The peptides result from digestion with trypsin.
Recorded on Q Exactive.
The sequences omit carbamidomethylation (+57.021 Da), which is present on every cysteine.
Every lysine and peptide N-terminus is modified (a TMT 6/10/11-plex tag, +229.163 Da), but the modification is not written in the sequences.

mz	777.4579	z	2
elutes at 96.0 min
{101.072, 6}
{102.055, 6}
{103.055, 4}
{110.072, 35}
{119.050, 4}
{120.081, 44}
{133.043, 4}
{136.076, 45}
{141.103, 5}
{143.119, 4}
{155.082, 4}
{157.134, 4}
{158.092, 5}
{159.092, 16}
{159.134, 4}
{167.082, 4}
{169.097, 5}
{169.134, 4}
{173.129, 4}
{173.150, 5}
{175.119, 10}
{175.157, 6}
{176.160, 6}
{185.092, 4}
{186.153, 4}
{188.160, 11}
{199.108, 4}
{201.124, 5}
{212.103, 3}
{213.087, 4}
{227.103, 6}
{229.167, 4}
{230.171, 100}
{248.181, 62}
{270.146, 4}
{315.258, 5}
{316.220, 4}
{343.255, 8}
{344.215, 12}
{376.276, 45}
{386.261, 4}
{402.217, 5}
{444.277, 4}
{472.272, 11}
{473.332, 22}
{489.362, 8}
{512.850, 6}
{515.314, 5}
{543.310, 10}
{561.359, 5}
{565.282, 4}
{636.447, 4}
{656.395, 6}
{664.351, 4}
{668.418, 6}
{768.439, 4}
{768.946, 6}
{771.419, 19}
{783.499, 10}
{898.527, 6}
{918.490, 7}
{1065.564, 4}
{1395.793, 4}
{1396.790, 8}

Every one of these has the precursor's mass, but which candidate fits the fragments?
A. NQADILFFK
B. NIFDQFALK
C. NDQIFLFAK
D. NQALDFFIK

Answer: D
Count of matched b and y ions: 6 for A, 4 for B, 2 for C and 11 for D.

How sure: near certain, 99%
Identified fragments:
101.07,immonium Q
120.08,immonium F
230.17,cleaved tag
316.22,a1
344.22,b1
376.28,y1
444.28,a2
472.27,b2
489.36,y2
515.31,a3
543.31,b3
656.40,b4
768.95,prec-NH3++
771.42,b5
783.50,y4
898.53,y5
918.49,b6
1065.56,b7